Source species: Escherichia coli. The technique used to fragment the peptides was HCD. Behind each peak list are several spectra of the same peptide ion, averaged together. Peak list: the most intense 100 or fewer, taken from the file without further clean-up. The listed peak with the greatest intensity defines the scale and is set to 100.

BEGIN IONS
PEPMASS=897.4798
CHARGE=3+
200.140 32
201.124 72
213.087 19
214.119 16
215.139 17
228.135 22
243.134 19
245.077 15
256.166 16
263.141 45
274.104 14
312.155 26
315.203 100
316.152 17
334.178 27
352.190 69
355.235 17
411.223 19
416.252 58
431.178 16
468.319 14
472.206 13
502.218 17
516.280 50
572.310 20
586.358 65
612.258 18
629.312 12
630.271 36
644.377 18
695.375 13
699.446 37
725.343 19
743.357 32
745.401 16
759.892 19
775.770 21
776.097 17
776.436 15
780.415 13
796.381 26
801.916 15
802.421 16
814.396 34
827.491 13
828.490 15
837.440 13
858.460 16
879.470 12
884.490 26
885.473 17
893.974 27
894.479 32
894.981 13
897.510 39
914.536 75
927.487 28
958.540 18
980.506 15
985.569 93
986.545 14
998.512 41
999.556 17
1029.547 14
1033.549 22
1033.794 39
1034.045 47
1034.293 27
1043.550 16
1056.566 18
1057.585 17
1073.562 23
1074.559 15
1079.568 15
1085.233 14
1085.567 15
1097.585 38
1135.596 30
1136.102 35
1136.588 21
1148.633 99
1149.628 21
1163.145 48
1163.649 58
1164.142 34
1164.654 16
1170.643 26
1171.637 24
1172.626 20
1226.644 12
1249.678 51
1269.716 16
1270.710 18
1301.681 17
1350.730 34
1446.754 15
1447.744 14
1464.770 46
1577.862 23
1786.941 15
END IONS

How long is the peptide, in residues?
Length: 26 residues.

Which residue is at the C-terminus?
Lysine, written K.

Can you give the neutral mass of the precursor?
Computed: 2689.418 Da. Method: (m/z − 1.00728) × 3.

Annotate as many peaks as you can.
y_3 (315.203); y_4 (416.252); y_6 (586.358); y_7 (699.446); y_8 (827.491); y_9 (914.536); y_10 (985.569); y_11 (1148.633); y_12 (1249.678); y_13 (1350.730); y_14 (1464.770); y_15 (1577.862); b_2 (201.124); b_3 (316.152); b_4 (431.178); b_5 (502.218); b_6 (630.271); b_7 (743.357); b_8 (814.396); b_9 (927.487); b_10 (998.512); y_2-H2O (200.140); y_5-H2O++ (256.166); y_14-H2O (1446.754); b_6-H2O (612.258); b_7-H2O (725.343); b_8-H2O (796.381); b_10-H2O (980.506); int(LT) (215.139); int(IN) (228.135); y_11 13C (1149.628); y_14-H2O 13C (1447.744)

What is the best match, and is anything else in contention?
SLDDAQIALAV[Oxidation]INTTYASQIGLTPAK - 99%

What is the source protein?
D-methionine-binding lipoprotein MetQ (metQ, P28635), residues 190 to 215.

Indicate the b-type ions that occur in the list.
b2, b3, b4, b5, b6, b7, b8, b9 and b10.